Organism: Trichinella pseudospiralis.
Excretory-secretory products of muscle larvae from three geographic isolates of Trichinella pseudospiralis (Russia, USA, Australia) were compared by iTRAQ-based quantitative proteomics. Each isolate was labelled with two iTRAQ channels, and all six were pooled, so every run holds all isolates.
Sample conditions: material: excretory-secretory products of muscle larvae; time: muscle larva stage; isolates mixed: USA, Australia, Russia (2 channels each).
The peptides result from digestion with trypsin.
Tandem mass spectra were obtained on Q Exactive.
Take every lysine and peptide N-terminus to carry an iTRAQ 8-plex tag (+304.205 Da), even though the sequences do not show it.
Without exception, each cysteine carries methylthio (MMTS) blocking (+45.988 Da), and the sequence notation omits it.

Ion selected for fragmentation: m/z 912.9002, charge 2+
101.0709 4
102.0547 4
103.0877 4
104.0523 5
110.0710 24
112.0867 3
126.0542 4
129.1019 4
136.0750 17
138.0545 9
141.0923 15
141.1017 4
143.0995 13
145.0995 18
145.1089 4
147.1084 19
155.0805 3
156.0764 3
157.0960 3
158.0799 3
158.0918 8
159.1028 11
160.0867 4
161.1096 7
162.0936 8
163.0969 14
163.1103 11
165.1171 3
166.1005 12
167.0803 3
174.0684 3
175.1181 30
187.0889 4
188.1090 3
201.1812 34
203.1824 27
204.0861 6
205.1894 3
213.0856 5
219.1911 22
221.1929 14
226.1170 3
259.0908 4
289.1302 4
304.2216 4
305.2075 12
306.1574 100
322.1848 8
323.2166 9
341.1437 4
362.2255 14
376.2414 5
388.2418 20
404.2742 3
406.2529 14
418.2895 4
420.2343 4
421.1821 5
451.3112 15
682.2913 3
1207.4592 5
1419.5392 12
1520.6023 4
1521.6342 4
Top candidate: TPDQCFTGGFN(deam)MR (firm)
Modified residues: deamidation on N11
Chemical formula: C70[13C]7H117N20[15N]O24S3
Precursor error: -4.9 ppm
Intensity explained: 32%
Cleavages seen: 6 of 12
Order taken from the database: P2-D3, Q4-T7, G8-F10
Explained peaks: 101.0709 imm. Q, 104.0523 imm. M, 112.0867 imm. R-NH3, 158.0918 y1-NH3, 175.1181 y1, 289.1302 y2-NH3, 305.2075 whole tag, 306.1574 y2, 341.1437 internal PDQ, 406.2529 b1, 421.1821 y3, 682.2913 y6, 1207.4592 y10, 1419.5392 y12